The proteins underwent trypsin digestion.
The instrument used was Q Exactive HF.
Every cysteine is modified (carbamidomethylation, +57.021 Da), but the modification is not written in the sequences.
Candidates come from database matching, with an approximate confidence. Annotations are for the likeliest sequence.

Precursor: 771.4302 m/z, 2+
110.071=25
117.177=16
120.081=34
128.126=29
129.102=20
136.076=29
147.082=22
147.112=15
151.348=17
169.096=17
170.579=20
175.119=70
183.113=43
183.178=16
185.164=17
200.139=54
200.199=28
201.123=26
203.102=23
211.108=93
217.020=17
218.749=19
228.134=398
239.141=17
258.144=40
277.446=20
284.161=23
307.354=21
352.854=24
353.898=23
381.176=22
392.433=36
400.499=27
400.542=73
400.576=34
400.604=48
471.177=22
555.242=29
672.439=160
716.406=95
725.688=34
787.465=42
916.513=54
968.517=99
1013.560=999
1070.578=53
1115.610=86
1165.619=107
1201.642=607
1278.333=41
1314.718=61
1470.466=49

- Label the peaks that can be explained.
  175.119 [y1 +R], 672.439 [y6], 787.465 [y7 +D], 916.513 [y8 +E], 1013.560 [y9 +P], 1201.642 [y11 +ST], 1314.718 [y12 +I], 228.134 [b2 +LN], 211.108 [b2-NH3], 200.139 [a2], 183.113 [int IS-H2O], 201.123 [int IS]

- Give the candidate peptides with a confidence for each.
  LNISTPEDLSLLAR
ID confidence: 99%

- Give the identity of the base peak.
  The ion y9 accounts for m/z 1013.560: the last 9 residues (PEDLSLLAR), charge 1+.

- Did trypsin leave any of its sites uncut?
  Missed sites: 0.